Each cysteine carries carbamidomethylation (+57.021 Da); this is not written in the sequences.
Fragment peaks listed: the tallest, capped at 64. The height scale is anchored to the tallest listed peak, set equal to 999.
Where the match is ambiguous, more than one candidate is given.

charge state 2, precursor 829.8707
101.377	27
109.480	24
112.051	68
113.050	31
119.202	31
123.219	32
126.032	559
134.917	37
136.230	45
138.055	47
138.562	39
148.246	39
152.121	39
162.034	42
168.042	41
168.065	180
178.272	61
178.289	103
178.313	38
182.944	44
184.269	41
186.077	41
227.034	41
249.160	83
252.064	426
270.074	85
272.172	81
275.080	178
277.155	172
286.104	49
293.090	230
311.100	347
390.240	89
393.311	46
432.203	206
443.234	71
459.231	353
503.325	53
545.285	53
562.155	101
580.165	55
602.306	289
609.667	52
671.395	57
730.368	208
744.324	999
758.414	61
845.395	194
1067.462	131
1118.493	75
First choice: unidentified
Neutral mass: 1657.727 Da

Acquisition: The biological source of the sample is Exaiptasia diaphana. Experimental condition: material: whole anemones; extract: TiO2 phosphopeptide enrichment after high pH fractionation. Protease: trypsin. Fragment m/z values are singly charged equivalents where a charge could be assigned, and as recorded otherwise.